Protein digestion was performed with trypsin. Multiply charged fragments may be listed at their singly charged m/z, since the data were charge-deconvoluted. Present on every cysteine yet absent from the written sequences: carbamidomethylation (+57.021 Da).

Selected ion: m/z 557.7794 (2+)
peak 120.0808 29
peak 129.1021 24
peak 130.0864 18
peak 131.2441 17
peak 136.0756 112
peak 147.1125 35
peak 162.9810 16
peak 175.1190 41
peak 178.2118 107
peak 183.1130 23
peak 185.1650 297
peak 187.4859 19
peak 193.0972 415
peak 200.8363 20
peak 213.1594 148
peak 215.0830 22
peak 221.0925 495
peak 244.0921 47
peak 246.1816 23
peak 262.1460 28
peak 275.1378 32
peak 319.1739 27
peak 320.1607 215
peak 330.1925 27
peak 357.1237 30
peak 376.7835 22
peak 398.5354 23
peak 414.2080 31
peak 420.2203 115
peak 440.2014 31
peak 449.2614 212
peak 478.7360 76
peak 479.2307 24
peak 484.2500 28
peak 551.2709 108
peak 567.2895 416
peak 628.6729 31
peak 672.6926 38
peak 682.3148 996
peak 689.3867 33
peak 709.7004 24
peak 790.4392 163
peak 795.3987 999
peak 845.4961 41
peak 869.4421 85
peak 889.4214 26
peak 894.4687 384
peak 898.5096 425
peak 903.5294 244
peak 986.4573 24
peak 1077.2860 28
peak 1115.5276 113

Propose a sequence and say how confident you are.
1. GYVIDFTSGR - near certain, 99%

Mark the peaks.
- immonium F, 120.0808
- immonium Y, 136.0756
- y1, 175.1190
- internal VI-CO, 185.1650
- a2, 193.0972
- internal VI, 213.1594
- b2, 221.0925
- y3, 319.1739
- b3, 320.1607
- y4, 420.2203
- y5, 567.2895
- y6, 682.3148
- y7, 795.3987
- y8, 894.4687